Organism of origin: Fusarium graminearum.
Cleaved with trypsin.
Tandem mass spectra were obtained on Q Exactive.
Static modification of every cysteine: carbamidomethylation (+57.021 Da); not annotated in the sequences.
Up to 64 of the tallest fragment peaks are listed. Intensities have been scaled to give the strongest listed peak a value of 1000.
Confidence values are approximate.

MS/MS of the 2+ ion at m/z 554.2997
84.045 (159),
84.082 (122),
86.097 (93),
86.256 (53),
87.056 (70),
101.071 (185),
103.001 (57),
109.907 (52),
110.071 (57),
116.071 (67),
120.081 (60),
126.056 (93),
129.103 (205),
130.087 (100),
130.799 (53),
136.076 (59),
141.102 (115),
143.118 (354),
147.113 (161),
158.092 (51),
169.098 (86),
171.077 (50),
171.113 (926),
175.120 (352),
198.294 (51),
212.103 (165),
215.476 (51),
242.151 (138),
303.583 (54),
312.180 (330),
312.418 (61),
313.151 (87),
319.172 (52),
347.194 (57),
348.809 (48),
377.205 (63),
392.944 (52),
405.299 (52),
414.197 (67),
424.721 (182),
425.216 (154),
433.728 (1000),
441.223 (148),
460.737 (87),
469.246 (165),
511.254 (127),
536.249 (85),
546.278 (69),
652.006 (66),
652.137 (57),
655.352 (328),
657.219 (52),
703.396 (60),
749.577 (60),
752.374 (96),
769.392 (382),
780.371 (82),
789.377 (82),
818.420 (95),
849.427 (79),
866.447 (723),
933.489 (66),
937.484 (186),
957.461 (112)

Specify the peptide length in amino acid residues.
10 amino acid residues.

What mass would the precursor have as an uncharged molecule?
Neutral mass = 2 × (m/z − 1.00728) = 1106.585 Da.

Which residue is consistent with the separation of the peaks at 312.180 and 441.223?
The gap comes to 129.043. The residue that fits is glutamate (E), residue mass 129.043.

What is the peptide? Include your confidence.
VAAPNTLEHR - 99%

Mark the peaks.
84.045 Imm-E-H2O | 86.097 Imm-L/I | 87.056 Imm-N | 110.071 Imm-H | 141.102 int. AP-CO | 143.118 a2 | 158.092 y1-NH3 | 169.098 int. AP | 171.113 b2 | 175.120 y1 | 212.103 int. PN | 242.151 b3 | 312.180 y2 | 313.151 int. PNT | 319.172 y5-H2O^2+ | 424.721 y7-H2O^2+ | 425.216 y7-NH3^2+ | 433.728 y7^2+ | 441.223 y3 | 460.737 y8-NH3^2+ | 469.246 y8^2+ | 655.352 y5 | 752.374 y6-NH3 | 769.392 y6 | 849.427 y7-NH3 | 866.447 y7 | 933.489 b9 | 937.484 y8
Likely also present: TSQPPPPPAGANEAAEK (3+), giving 147.113 y1 | 347.194 y3 | 414.197 b4 | 511.254 b5 | 789.377 y8 | 957.461 y10